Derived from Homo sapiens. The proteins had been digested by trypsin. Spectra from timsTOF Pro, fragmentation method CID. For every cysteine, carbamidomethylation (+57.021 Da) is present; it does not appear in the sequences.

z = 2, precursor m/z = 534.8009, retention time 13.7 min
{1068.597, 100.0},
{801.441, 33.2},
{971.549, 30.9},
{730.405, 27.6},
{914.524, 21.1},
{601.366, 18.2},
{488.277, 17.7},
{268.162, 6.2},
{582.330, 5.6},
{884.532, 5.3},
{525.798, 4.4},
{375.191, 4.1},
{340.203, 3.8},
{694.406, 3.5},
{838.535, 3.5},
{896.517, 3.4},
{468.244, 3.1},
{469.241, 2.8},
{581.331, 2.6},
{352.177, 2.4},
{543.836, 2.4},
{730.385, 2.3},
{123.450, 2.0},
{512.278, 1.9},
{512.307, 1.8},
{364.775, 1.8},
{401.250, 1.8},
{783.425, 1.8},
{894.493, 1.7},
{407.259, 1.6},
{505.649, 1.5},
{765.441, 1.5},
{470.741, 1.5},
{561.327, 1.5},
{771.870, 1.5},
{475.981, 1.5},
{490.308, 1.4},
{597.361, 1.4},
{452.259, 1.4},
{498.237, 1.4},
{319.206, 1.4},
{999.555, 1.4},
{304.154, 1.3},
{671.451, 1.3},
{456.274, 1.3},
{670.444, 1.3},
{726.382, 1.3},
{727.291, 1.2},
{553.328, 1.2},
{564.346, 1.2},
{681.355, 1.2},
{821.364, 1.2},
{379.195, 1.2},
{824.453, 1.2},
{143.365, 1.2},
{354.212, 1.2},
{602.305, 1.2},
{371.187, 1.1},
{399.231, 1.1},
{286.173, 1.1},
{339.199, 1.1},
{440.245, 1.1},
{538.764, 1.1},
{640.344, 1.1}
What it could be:
#1 PGLAEIIAER | secure
Theoretical neutral mass: 1067.5975 Da | Organism: Oryctolagus cuniculus | Precursor neutral mass: 1067.587 Da | Residues the ladder does not order: none
Interpreted peaks: 1068.597 [precursor], 801.441 [y7], 971.549 [y9], 730.405 [y6], 914.524 [y8], 601.366 [y5], 488.277 [y4], 268.162 [b3], 525.798 [precursor-18^2], 375.191 [y3], 694.406 [b7], 896.517 [y8-18], 468.244 [b5], 581.331 [b6], 783.425 [y7-18], 894.493 [b9], 765.441 [b8], 304.154 [y2], 553.328 [a6], 371.187 [GLAE internal], 339.199 [b4], 440.245 [a5]